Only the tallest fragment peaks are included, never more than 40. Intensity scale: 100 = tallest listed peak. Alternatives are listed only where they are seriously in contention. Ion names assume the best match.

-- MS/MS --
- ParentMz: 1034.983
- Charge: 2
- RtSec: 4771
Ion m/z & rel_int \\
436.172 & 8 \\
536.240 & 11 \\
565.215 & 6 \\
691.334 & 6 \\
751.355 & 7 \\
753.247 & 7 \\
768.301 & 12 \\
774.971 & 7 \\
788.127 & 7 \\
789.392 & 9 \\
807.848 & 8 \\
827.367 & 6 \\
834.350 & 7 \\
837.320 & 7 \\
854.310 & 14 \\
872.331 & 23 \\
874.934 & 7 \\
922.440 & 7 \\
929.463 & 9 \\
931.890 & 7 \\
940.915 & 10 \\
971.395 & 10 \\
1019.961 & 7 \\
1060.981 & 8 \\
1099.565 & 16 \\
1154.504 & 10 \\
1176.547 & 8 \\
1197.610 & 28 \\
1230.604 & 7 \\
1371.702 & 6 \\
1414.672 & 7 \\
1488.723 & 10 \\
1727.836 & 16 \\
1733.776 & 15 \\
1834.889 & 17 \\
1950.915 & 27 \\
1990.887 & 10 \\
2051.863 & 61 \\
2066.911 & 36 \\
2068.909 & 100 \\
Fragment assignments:
436.172 → y4
565.215 → y5-H2O
854.310 → y8-H2O
872.331 → y8
940.915 → y17-H2O++
971.395 → y9
1197.610 → b11
1371.702 → b13
1834.889 → b17
Top hit: GILGYTEHQVVSSDFNSDT, leaning
Observed mass: 2067.951 Da

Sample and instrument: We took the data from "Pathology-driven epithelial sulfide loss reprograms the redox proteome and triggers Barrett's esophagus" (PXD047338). organism=Homo sapiens. Experimental condition: material: esophageal biopsy. Peptides were generated by digestion with trypsin. Tandem mass spectra were obtained on timsTOF Pro 2.